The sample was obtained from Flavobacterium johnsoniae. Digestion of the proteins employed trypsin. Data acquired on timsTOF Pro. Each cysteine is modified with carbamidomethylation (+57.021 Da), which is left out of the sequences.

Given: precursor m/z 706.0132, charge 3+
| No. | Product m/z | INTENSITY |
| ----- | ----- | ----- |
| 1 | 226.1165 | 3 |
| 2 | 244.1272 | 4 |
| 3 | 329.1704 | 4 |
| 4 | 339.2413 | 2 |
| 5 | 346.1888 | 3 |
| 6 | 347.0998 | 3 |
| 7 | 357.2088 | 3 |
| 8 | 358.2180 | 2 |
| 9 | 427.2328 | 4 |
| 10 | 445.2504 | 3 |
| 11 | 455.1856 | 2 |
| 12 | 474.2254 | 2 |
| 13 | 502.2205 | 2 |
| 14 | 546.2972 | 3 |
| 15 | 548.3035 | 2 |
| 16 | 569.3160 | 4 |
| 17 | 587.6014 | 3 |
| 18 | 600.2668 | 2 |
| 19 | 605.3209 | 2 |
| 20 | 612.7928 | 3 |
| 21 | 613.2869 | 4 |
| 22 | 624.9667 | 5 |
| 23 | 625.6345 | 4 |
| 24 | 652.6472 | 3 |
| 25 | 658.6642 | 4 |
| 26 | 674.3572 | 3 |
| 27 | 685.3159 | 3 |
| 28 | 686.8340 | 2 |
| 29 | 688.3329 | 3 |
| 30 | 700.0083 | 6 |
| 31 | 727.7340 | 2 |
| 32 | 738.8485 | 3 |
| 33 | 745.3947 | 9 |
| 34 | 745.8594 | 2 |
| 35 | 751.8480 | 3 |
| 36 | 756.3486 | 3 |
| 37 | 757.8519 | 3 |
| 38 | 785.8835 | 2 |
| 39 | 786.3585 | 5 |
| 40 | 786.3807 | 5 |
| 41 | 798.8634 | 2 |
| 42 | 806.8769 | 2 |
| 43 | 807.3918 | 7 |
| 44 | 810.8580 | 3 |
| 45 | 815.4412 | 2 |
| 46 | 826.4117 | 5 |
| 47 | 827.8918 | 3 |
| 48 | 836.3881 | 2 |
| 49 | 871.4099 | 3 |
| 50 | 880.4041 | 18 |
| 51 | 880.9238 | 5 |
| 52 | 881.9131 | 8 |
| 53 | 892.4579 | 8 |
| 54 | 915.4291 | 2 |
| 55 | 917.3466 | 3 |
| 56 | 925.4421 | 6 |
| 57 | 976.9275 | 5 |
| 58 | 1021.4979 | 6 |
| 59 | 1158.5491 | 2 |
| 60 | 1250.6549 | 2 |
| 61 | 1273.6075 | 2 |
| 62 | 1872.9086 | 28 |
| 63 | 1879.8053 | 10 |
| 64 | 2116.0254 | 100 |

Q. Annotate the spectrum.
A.
- y3 +GNR, 346.1888
- y4 +V, 445.2504
- y5 +T, 546.2972
- y6 +Q, 674.3572
- y7 +A, 745.3947
- y8 +F, 892.4579
- y9 +E, 1021.4979
- y10 +H, 1158.5491
- y11 +D, 1273.6075
- y13^2 +TH, 756.3486
- y14^2 +T, 806.8769
- y15^2 +F, 880.4041
- y16 +I, 1872.9086
- y16^3, 624.9667
- b3 +GSV, 244.1272
- b4 +I, 357.2088
- b6 +FT, 605.3209
- b11^2, 612.7928
- b14^2 +FAQ, 785.8835
- b15^2 +T, 836.3881
- y6-NH3^2, 329.1704
- y15-H2O^2, 871.4099
- b3-H2O, 226.1165
- b15-NH3^2, 827.8918
- parent-H2O^3, 700.0083
- parent, 2116.0254
- internal TTHD, 455.1856

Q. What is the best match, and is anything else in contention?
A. GSVIFTTHDHEFAQTVGNR (0.99)